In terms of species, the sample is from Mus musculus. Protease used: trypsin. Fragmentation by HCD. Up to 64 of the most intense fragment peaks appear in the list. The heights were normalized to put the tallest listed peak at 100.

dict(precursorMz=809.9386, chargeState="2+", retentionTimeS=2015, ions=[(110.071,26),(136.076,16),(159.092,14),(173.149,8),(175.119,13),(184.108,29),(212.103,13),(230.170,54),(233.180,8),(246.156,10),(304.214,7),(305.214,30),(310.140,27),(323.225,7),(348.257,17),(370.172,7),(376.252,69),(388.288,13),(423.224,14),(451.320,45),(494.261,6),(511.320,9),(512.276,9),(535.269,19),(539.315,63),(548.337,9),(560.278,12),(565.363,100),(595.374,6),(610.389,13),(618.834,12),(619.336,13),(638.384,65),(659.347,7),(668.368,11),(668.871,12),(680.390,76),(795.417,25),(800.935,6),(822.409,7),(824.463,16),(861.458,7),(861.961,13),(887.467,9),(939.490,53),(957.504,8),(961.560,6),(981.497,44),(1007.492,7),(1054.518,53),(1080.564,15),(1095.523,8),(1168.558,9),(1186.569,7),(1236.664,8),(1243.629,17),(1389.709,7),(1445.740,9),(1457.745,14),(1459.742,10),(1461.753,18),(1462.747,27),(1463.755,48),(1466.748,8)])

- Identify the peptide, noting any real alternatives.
  (tmtpro)-AYVWDN(deam)NK(tmtpro)
Conf.: very high

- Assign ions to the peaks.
  y1 451.320
y2 565.363
y3 680.390
y4 795.417
y5 981.497
y6 1080.564
y7 1243.629
b1 376.252
b2 539.315
b3 638.384
b4 824.463
b5 939.490
b6 1054.518
b7 1168.558
y2-NH3 548.337
a1 348.257
a2 511.320
a3 610.389
prec-H2O(2+) 800.935
Y immonium 136.076
W immonium 159.092
cleaved tag 305.214